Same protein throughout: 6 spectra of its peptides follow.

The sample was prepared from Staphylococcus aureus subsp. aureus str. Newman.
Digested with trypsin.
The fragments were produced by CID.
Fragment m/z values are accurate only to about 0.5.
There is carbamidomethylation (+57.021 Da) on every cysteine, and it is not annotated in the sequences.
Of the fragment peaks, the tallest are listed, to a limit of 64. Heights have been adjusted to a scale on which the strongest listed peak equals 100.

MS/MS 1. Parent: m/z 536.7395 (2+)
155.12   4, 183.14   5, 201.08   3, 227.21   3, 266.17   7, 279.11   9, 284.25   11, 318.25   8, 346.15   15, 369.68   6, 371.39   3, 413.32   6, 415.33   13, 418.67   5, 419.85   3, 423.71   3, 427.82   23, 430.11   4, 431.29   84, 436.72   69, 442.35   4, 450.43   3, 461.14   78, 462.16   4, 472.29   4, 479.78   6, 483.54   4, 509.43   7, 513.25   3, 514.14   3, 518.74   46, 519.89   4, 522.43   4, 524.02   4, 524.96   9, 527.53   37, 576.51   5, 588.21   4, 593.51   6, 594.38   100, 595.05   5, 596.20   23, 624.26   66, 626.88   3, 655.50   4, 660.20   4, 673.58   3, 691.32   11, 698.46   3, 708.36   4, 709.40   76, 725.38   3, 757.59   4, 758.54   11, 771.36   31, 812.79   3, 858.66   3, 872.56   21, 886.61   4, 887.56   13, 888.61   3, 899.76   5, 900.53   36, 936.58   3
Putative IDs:
- EAYDYFEK(+8.01) (99%)
Explained peaks:
* 594.38 = y4+
* 431.29 = y3+
* 461.14 = b4-H2O+
* 709.40 = y5+
* 436.72 = y6++
* 624.26 = b5-H2O+
* 527.53 = prec-H2O++
* 771.36 = b6-H2O+
* 427.82 = y6-H2O++
* 872.56 = y6+
* 346.15 = b3-H2O+
* 691.32 = y5-H2O+
* 284.25 = y2+
* 266.17 = y2-H2O+
* 413.32 = y3-H2O+
* 183.14 = b2-H2O+
* 155.12 = y1+
* 472.29 = y7++
* 462.16 = b4-H2O+ M+1
* 201.08 = b2+

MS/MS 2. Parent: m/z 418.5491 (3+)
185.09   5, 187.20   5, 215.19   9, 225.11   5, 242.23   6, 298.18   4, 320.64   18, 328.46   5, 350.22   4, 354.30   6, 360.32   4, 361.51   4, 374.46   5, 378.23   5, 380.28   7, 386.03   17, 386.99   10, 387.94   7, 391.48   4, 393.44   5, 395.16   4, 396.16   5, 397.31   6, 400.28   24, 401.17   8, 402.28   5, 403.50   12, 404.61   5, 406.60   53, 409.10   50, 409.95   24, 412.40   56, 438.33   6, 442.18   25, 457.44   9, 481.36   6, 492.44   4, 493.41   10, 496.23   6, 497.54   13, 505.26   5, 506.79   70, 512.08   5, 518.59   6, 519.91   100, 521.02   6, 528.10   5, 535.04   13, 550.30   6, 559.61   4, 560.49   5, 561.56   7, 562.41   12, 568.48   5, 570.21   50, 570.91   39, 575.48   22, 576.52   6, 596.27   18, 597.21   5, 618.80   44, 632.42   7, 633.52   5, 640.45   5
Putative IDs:
- QIEAGDFDK(+8.01)SK(+8.01) (99%)
Explained peaks:
* 506.79 = y9++ or b9++
* 406.60 = y7++
* 442.18 = b4+ or y8++
* 596.27 = b6-H2O+
* 320.64 = y5++
* 493.41 = y4+
* 640.45 = y5+
* 597.21 = b6-H2O+ M+1

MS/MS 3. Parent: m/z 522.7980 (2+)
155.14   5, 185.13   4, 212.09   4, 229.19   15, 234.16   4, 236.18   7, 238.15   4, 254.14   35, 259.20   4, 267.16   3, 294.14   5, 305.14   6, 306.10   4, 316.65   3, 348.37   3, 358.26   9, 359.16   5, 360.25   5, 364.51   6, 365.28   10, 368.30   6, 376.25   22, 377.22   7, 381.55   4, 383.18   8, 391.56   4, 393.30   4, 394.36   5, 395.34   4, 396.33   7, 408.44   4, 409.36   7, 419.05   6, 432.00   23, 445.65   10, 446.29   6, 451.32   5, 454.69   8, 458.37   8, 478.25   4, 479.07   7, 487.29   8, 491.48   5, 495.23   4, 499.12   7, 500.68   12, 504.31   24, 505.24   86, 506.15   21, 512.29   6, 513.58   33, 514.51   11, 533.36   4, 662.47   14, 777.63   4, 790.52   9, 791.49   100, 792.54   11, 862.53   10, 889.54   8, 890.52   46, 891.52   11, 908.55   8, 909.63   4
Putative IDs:
- TR(+10.01)K(+8.01)EEEVK(+8.01) (98%)
Explained peaks:
* 791.49 = b6+
* 890.52 = b7+
* 254.14 = y2+
* 513.58 = prec-H2O++
* 376.25 = a3+
* 662.47 = b5+
* 792.54 = b6+ M+1
* 891.52 = b7+ M+1
* 365.28 = y3-H2O+
* 862.53 = a7+
* 383.18 = y3+
* 236.18 = y2-H2O+
* 512.29 = y4+
* 155.14 = y1+
* 495.23 = y4-NH3+
* 533.36 = b4+

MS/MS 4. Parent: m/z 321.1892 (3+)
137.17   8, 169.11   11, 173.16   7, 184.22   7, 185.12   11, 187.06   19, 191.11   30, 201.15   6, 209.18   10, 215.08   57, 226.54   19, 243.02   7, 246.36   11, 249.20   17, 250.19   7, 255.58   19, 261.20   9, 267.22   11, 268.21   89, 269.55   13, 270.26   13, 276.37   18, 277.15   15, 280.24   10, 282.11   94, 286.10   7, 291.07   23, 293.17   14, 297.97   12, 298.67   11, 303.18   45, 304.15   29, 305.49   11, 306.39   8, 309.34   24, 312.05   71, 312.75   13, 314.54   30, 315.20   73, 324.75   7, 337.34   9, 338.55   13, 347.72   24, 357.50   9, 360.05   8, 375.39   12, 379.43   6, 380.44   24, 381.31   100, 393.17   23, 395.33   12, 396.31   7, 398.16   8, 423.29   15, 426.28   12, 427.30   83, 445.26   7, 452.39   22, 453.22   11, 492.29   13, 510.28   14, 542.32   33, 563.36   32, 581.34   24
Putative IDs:
- DHVASALIK(+8.01) (95%)
Explained peaks:
* 381.31 = y3+
* 268.21 = y2+
* 315.20 = prec-H2O+++
* 581.34 = b6+
* 347.72 = b7++
* 452.39 = y4+
* 255.58 = b5++
* 423.29 = b4+
* 510.28 = b5+
* 270.26 = y5++
* 137.17 = y1-H2O+

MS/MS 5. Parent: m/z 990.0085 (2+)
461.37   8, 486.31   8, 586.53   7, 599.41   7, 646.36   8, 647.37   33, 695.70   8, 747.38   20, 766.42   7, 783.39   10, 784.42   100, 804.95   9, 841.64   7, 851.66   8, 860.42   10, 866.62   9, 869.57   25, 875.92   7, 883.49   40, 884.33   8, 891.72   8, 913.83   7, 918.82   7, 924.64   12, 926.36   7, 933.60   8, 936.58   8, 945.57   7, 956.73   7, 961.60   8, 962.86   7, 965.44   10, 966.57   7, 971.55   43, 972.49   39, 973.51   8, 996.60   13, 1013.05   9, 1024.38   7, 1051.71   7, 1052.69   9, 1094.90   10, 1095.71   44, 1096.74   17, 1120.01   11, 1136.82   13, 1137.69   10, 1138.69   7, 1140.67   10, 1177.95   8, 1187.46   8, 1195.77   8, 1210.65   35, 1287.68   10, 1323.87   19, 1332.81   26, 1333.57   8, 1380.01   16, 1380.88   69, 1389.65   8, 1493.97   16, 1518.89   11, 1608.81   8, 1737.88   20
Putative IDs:
- IQEDIGLDVLVHGEFER(+10.01) (99%)
Explained peaks:
* 784.42 = y6+
* 1380.88 = y12+
* 1095.71 = y9+
* 883.49 = y7+
* 1210.65 = y10+
* 647.37 = y5+
* 1332.81 = b12+
* 869.57 = y15++
* 1737.88 = y15+
* 747.38 = y13++
* 1323.87 = y11+
* 1493.97 = y13+
* 996.60 = y8+
* 924.64 = y16-H2O++
* 1518.89 = b14+
* 866.62 = b8-H2O+ or y7-NH3+
* 804.95 = y14++
* 1195.77 = b11+
* 933.60 = y16++
* 1608.81 = y14+
* 486.31 = b4+
* 884.33 = y7+ M+1
* 461.37 = y3+
* 599.41 = b5+
* 766.42 = y6-H2O+

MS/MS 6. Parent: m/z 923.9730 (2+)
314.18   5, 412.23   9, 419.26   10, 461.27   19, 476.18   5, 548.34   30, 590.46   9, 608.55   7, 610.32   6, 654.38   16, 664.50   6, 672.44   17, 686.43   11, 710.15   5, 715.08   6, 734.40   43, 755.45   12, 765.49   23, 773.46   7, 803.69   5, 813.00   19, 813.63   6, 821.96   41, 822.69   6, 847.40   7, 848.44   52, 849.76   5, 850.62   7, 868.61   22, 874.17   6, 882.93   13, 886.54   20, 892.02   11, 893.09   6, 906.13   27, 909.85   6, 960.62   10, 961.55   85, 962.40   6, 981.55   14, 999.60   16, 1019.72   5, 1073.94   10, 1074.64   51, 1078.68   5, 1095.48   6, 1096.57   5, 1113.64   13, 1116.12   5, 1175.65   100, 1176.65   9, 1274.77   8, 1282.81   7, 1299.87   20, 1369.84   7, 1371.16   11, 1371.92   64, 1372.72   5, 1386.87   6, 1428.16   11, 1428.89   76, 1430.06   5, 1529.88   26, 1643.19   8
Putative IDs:
- GM(+15.99)LTGPVTILNWSFER(+10.01) (99%)
Explained peaks:
* 1175.65 = y9+
* 961.55 = y7+
* 1428.89 = y12+
* 1371.92 = y11+
* 848.44 = y6+
* 1074.64 = y8+
* 734.40 = y5+
* 821.96 = y14++
* 548.34 = y4+
* 1529.88 = y13+
* 765.49 = y13++
* 868.61 = b9-H2O+
* 886.54 = b9+
* 1299.87 = b12+
* 813.00 = y14-H2O++
* 461.27 = y3+
* 672.44 = b7+
* 654.38 = b7-H2O+
* 999.60 = b10+
* 981.55 = b10-H2O+
* 1113.64 = b11+
* 755.45 = b8-H2O+
* 686.43 = y11++
* 419.26 = b4+
* 1176.65 = y9+ M+1
* 1274.77 = y10+
* 773.46 = b8+
* 1369.84 = b13-NH3+
* 1282.81 = b12-NH3+
* 1386.87 = b13+
* 962.40 = y7+ M+1
* 715.08 = y12++
* 1372.72 = y11+ M+1
* 314.18 = y2+
* 476.18 = b5+
* 1430.06 = y12+ M+1

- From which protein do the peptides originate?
  5-methyltetrahydropteroyltriglutamate--homocysteine methyltransferase (metE, A6QE38).

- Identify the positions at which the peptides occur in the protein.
  DHVASALIK (104-112), EAYDYFEK (219-226), QIEAGDFDKSK (269-279), IQEDIGLDVLVHGEFER (460-476), GMLTGPVTILNWSFER (539-554), TRKEEEVK (719-726).

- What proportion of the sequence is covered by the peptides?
  In residues: 69 of 742, or 9%.